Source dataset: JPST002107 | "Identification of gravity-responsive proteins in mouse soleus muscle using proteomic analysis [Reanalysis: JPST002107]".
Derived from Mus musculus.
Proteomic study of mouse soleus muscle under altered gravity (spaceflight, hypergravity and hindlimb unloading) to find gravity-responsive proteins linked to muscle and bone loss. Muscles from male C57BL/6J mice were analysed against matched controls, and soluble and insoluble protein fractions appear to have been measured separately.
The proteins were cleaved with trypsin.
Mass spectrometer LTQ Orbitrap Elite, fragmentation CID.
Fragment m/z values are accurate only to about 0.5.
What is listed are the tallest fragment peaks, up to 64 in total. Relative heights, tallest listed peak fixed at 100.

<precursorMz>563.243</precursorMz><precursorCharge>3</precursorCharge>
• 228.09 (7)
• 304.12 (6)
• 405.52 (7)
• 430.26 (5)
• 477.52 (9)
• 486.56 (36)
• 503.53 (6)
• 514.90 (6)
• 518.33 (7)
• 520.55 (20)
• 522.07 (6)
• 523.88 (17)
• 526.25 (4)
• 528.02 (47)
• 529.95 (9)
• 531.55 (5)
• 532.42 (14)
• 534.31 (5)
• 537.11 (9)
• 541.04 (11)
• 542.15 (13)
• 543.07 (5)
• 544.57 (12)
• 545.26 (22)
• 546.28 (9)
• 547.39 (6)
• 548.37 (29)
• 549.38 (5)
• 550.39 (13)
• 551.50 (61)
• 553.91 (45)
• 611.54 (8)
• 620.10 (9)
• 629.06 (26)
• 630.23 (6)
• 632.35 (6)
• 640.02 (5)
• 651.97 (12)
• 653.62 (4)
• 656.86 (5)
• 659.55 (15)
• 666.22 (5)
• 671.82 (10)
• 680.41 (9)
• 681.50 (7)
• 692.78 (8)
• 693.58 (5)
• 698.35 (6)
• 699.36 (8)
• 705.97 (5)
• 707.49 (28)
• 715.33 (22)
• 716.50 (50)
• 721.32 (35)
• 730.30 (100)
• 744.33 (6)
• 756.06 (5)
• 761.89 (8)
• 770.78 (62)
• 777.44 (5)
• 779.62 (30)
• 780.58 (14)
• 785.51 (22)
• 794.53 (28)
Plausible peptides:
* [+57.0215]-AKEC[+57.0215]WEQEHEER: 60%
* AK[+57.0215]EC[+57.0215]WEQEHEER: 25%
The site of the modification is ambiguous.
Assigned peaks for the first candidate: y_2 +ER at 304.12, y_5 +EHE at 699.36, y_9^2 at 651.97, y_10^2 +E at 716.50, b_10^2 at 692.78, b_5-NH3 at 715.33